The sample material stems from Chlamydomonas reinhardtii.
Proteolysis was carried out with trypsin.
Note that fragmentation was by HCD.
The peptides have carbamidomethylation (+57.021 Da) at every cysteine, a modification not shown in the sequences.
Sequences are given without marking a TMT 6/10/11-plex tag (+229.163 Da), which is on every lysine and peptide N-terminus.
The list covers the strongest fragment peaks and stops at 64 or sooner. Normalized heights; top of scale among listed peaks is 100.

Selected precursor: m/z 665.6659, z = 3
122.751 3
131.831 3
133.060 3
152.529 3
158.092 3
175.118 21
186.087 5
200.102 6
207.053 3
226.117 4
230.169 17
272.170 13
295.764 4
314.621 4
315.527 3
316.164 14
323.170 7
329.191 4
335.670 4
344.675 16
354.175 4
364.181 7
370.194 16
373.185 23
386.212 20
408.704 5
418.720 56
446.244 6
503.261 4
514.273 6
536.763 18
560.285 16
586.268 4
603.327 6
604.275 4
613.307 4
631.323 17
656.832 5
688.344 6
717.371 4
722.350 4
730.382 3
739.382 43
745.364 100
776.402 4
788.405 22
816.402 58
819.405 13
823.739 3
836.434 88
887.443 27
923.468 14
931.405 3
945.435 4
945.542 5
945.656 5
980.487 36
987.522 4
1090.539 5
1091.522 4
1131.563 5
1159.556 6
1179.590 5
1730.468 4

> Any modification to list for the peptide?
Negative.

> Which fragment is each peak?
175.118,y1 +R
329.191,y3 +PG
386.212,y4 +G
514.273,y5 +Q
739.382,y7 +PQ
370.194,y7 2+
836.434,y8 +P
418.720,y8 2+
923.468,y9 +S
980.487,y10 +G
1179.590,y12 +AQ
446.244,b2 +SE
503.261,b3 +G
560.285,b4 +G
631.323,b5 +A
688.344,b6 +G
745.364,b7 +G
816.402,b8 +A
887.443,b9 +A
1159.556,b12 +QGS
158.092,y1-NH3
722.350,y7-NH3
819.405,y8-NH3
1090.539,y11-H2O
1091.522,y11-NH3
613.307,b5-H2O
603.327,a5
717.371,a7
788.405,a8
186.087,internal QG
200.102,internal AQ
226.117,internal PQ
323.170,internal PPQ
354.175,internal PQQ
230.169,cleaved tag

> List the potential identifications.
SEGGAGGAAQGSPPQQGPGR [0.99]

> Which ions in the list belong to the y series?
y1, y3, y4, y5, y7, y8, y9, y10 and y12.

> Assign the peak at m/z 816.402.
m/z 816.402 is b8: the first 8 residues (SEGGAGGA), charge 1+.

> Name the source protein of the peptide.
Uncharacterized protein (CHLRE_18g749797v5, A0A2K3CNK3), residues 22 to 41.